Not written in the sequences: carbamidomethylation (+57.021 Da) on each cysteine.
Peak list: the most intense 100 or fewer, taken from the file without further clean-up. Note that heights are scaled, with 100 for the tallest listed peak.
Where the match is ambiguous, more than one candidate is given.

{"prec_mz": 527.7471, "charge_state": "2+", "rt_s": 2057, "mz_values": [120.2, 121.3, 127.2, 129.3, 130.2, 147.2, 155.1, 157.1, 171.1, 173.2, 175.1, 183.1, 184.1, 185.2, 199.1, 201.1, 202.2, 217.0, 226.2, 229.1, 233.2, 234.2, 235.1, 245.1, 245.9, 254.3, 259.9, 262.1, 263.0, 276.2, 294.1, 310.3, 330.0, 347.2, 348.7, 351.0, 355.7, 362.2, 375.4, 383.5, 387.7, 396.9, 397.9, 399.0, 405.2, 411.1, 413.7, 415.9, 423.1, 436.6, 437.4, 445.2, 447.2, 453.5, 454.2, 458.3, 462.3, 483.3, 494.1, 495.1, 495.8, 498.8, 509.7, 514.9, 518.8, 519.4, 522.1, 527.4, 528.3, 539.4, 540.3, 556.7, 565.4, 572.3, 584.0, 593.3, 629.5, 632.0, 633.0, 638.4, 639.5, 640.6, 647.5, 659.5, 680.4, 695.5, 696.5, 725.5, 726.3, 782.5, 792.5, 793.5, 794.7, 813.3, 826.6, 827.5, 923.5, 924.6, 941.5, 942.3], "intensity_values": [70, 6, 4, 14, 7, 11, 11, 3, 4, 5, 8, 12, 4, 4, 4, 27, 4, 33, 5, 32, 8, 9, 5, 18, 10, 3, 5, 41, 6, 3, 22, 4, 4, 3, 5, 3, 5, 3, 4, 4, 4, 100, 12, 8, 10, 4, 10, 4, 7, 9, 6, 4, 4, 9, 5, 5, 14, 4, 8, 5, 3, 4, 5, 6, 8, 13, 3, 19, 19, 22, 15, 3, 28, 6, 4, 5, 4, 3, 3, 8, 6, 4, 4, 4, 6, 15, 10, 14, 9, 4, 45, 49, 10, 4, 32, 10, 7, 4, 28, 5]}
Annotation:
imm(F) 120.2
y1 147.2
a2 201.1
b2 229.1
y2-H2O 276.2
y2 294.1
y7++ 413.7
a4 or y8-H2O++ 462.3
parent-H2O++ 518.8
y5 565.4
y6 725.5
y6 isotope 726.3
y7 826.6
y7 isotope 827.5
y8-H2O 923.5
y8-H2O isotope 924.6
y8 941.5
y8 isotope 942.3
Best hit: IDTCAAEFK
Estimated probability: 0.99
Modifications: only the fixed ones; Molecular formula: C45H71N11O16S; Calculated monoisotopic mass: 1053.4801 Da; Precursor error: -0.4 ppm; Intensity explained: 30%; Bonds covered: 6 of 8; Order taken from the database: A5-E7

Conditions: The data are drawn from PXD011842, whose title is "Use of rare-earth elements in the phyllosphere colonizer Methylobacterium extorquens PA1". Species sampled: Methylorubrum extorquens PA1. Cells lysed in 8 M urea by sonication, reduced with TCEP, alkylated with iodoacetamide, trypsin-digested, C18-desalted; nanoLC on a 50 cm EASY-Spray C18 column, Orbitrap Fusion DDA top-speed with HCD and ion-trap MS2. Sample conditions: strain: PA1; material: bacterial cells. Cleavage enzyme: trypsin. The spectra come from Orbitrap Fusion, and fragmentation was by HCD. Fragments were measured at unit resolution, so match them within 0.5 m/z.